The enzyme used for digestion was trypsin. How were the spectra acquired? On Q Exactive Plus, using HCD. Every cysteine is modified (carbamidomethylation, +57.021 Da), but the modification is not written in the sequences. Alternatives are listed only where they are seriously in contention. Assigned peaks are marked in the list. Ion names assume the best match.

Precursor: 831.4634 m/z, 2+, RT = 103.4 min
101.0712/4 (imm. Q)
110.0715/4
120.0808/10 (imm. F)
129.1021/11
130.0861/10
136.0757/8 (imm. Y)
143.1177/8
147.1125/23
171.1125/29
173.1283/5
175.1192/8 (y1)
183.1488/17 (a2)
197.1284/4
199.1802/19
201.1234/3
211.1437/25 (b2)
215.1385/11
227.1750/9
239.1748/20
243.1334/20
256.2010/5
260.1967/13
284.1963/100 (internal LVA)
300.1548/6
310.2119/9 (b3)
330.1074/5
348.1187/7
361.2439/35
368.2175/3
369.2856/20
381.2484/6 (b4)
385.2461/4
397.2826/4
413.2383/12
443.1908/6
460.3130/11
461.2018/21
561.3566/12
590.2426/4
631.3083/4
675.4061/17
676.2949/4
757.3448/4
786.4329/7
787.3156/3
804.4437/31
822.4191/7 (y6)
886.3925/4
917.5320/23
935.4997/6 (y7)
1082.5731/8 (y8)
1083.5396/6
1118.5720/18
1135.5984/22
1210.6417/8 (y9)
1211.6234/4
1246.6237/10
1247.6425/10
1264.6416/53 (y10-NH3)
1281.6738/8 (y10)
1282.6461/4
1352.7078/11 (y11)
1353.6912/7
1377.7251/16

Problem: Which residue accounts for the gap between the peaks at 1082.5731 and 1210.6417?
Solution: Subtraction gives 128.0686, which matches the residue mass of glutamine (Q) (128.0586).

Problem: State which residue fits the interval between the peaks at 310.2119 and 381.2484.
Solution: Observed 71.0365, residue mass 71.0371, matched to alanine (A).

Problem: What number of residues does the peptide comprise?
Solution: Residues: 14.

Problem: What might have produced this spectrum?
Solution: PLVAAQFLWNALYR
How sure: 99%

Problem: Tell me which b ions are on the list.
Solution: b2, b3 and b4.